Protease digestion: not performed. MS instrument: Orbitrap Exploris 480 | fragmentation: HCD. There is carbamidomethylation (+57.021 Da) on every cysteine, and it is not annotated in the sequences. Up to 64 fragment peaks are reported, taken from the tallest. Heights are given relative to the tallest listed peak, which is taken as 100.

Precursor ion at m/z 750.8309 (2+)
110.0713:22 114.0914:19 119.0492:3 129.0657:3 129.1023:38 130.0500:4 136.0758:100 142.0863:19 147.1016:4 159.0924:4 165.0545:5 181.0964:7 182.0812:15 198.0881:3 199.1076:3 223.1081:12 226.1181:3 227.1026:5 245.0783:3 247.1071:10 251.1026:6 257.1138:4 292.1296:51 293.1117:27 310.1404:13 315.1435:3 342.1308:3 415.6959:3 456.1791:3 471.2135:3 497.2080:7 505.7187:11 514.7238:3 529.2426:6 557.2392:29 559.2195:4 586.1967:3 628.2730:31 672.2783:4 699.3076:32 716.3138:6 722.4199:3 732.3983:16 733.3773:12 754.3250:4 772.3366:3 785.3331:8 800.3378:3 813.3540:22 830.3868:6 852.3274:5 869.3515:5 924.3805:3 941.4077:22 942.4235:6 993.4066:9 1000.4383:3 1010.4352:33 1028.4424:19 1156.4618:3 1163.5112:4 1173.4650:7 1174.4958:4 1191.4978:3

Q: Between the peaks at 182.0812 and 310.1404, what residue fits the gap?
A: A difference of 128.0592 is observed; it matches glutamine (Q), residue mass 128.0586.

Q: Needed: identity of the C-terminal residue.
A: Tyrosine, i.e. Y.

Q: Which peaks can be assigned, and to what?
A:
  182.0812 y1 +Y
  310.1404 y2 +Q
  142.0863 b1 +(+42.01)-V
  257.1138 b2 +D
  557.2392 b4 +YH
  628.2730 b5 +A
  699.3076 b6 +A
  813.3540 b7 +N
  941.4077 b8 +Q
  471.2135 b8^2
  1028.4424 b9 +S
  514.7238 b9^2
  1191.4978 b10 +Y
  292.1296 y2-H2O
  293.1117 y2-NH3
  456.1791 y3-NH3
  924.3805 b8-NH3
  1010.4352 b9-H2O
  505.7187 b9-H2O^2
  114.0914 a1
  529.2426 a4
  1163.5112 a10
  223.1081 int(SY-CO)
  251.1026 int(SY)
  110.0713 imm. H
  136.0758 imm. Y

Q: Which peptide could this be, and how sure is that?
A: (+42.01)-VDYHAANQSYQY - 90%

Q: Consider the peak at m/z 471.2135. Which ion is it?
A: At m/z 471.2135 the ion is b8^2, which denotes the first 8 residues (VDYHAANQ), charge 2+.